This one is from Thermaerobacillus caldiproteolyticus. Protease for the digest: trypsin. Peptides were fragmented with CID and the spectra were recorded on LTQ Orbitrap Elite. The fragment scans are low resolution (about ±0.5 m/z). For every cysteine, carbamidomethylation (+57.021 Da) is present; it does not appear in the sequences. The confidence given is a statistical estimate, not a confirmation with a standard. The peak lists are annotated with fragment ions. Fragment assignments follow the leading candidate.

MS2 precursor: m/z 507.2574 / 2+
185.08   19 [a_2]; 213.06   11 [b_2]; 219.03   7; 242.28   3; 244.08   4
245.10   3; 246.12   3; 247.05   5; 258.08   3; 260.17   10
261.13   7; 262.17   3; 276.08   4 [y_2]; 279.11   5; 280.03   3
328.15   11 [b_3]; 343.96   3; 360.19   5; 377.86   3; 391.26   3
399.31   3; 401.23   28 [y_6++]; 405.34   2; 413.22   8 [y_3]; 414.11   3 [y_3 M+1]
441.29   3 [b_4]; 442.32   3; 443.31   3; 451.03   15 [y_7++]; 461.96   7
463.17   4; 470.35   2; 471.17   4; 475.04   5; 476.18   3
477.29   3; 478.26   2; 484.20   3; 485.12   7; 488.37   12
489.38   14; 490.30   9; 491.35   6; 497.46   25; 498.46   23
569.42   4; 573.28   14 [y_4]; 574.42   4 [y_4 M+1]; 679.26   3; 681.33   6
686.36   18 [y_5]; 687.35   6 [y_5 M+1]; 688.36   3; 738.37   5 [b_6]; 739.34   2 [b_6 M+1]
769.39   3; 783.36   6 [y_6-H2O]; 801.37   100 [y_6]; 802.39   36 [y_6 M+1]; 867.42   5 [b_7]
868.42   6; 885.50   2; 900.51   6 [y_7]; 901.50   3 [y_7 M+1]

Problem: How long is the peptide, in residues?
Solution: It contains 8 residues.

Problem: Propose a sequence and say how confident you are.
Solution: LVDLCHEK
Match probability: 0.99
Other possibilities: none